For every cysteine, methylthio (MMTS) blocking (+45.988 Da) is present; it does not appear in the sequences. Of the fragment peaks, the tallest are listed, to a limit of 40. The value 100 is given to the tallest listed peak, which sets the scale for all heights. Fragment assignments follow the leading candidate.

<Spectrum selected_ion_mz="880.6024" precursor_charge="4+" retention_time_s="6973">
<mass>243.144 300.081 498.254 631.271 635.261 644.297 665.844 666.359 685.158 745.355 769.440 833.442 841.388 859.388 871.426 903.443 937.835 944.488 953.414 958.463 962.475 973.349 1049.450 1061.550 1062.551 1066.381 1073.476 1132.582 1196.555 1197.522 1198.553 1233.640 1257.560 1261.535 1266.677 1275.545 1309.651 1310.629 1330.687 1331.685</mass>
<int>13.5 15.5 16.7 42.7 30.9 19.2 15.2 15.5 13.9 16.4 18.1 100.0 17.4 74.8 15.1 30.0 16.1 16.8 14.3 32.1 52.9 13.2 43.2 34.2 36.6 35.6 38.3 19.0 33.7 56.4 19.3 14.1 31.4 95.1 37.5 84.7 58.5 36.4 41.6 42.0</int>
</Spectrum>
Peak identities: 635.261 -> y5+, 1049.450 -> y9+, 1261.535 -> y11+, 631.271 -> y11++, 937.835 -> y16++, 973.349 -> y17++, 1066.381 -> y19++, 644.297 -> b5+, 745.355 -> b6+, 859.388 -> b8+, 958.463 -> b9+, 1073.476 -> b10+, 1275.545 -> b12+, 841.388 -> b8-H2O+
Match: IEHTYTGGVDSDLGEAM[+15.9949]SDCDPDGPLM[+15.9949]CHTTK (90%)
Modifications: oxidation on M17 and oxidation on M27
Formula: C141H219N37O56S6
Precursor mass error: +1.5 ppm
Share of listed intensity explained: 41%
Bond coverage: 12 of 31
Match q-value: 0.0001
Protein match: 116 kDa U5 small nuclear ribonucleoprotein component (EFTUD2, Q15029)
Neutral mass: 3518.380 Da

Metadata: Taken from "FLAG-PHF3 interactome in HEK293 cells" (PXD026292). The sample material stems from Homo sapiens. The study identifies PHF3 as a reader of the phosphorylated RNA polymerase II C-terminal domain and a regulator of transcription and mRNA stability. This dataset maps the PHF3 interactome: FLAG-tagged PHF3 was transiently expressed in HEK293T cells and immunoprecipitated with anti-FLAG beads, with empty-vector immunoprecipitations as controls, across several independent experiments. Sample details: strain: HEK293T; material: cells (anti-FLAG immunoprecipitate); time: 48 h after transfection; extract: glycine eluate, trypsin digest. Digestion: trypsin. Mass spectrometer: Q Exactive. Fragmentation method: HCD.